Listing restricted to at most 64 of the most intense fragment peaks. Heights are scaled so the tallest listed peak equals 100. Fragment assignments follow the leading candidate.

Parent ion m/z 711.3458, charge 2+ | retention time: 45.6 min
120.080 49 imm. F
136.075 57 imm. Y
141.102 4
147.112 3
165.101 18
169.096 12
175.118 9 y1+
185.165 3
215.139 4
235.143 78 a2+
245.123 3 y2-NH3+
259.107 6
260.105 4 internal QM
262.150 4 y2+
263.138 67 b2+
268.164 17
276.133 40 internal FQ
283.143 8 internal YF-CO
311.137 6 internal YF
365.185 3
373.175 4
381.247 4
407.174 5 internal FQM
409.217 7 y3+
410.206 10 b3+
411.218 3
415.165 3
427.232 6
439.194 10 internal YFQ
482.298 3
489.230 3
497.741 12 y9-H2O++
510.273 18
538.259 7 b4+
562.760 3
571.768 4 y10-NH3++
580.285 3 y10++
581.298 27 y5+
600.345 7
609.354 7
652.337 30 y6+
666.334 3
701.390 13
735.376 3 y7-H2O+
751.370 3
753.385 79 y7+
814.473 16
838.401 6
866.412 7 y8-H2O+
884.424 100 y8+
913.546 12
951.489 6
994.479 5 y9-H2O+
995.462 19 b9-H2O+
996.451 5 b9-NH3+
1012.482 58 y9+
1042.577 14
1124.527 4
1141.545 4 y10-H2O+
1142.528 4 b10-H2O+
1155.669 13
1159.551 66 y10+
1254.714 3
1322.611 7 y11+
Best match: VYFQMTAATFSR 0.99
Calculated mass: 1420.6809 Da
Matched intensity: 78%
Bond coverage: 10 of 11
Species: Caenorhabditis elegans
Order not fixed by the main ion series: A8-T9

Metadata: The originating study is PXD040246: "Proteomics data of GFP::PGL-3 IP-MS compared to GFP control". This sample is of Caenorhabditis elegans origin. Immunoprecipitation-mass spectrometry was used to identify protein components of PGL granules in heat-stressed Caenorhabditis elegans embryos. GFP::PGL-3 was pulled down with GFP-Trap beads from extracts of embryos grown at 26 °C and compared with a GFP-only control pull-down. Sample details: material: embryos; treatment: heat stress (26 °C); extract: GFP-Trap immunoprecipitation. Digestion protease: trypsin. These are HCD spectra acquired on Orbitrap Exploris 480.